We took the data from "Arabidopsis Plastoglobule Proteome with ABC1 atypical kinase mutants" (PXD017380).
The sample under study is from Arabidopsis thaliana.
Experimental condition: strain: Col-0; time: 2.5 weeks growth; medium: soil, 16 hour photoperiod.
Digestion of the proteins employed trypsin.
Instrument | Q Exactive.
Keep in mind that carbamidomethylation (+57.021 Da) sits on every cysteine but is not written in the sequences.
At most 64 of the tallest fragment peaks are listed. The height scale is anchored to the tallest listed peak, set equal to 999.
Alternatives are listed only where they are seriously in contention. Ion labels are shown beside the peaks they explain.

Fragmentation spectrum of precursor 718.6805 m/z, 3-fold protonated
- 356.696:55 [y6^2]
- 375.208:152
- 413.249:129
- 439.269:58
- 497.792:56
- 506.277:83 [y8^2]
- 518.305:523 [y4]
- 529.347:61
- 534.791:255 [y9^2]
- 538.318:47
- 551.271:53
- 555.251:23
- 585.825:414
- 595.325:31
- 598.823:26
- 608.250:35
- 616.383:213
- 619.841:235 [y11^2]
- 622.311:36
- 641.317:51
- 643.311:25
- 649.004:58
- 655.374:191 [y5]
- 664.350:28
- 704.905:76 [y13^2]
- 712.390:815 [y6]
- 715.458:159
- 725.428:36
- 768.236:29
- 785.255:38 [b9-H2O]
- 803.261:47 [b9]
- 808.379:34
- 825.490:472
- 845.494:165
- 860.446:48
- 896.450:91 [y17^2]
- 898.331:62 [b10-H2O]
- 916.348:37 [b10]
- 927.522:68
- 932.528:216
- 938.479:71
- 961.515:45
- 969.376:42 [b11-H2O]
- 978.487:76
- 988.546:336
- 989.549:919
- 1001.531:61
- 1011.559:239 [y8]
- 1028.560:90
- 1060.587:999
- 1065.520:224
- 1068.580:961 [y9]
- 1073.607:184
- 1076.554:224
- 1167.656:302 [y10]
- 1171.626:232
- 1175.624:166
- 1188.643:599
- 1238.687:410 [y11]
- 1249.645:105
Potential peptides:
#1 AGSM(ox)DNGD(-h2o)GIAVGWLGHPVFR, probability 0.45
#2 AGSM(ox)D(-h2o)NGDGIAVGWLGHPVFR, probability 0.45
#3 something else, probability 0.10
The doubt is over which residue is modified.
Protein's organism: Arabidopsis thaliana; Precursor neutral mass: 2153.020 Da